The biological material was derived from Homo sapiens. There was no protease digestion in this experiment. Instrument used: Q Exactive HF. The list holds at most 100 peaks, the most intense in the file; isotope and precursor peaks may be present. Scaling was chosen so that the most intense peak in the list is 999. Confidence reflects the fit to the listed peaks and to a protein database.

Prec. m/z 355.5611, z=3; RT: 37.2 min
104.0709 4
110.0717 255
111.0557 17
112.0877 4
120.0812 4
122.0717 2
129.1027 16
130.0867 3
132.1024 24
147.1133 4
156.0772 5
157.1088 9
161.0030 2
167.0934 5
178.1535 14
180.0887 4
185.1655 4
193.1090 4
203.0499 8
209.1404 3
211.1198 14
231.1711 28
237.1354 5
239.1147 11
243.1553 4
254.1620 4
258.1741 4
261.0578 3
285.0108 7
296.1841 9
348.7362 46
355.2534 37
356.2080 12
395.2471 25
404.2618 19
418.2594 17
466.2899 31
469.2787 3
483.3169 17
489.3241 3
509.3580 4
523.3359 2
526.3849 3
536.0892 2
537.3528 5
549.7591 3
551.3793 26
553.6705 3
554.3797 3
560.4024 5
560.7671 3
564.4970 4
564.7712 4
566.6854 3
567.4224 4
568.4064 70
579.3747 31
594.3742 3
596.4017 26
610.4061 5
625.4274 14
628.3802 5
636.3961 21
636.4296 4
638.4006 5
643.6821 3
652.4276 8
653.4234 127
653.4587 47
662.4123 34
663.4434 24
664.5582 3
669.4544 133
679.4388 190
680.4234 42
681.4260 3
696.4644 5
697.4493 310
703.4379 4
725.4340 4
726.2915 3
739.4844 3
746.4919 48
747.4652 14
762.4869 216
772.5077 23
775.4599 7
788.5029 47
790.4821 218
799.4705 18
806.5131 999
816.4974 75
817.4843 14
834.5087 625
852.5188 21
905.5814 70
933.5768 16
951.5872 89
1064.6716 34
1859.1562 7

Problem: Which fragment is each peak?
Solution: y1 +L 132.1024 | y2 +V 231.1711 | y4 +TH 469.2787 | b2(2+) +RR 157.1088 | b4 +LG 483.3169 | b5 +I 596.4017 | b6 +T 697.4493 | b7 +H 834.5087 | b8 +V 933.5768 | b2-17 296.1841 | b4-17 466.2899 | b5-17 579.3747 | b6-18 679.4388 | b6-17 680.4234 | b7-18 816.4974 | b7-17 817.4843 | a5 568.4064 | a6 669.4544 | a7 806.5131 | a8 905.5814 | prec 1064.6716 | internal-HV-28 209.1404 | internal-TH-28 211.1198 | internal-HV 237.1354 | internal-TH 239.1147 | immonium H 110.0717 | immonium R-17 112.0877 | b6-17 13C 681.4260

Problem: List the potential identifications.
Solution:
1. RRLGITHVL (prob. 99%)

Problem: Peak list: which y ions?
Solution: y1, y2 and y4.

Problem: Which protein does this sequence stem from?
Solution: Dual specificity protein phosphatase 26 (DUSP26, Q9BV47), residues 84 to 92.

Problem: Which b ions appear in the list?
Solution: b2, b4, b5, b6, b7 and b8.

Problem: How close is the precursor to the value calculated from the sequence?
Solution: Expected m/z 355.5611; deviation 0.0 ppm.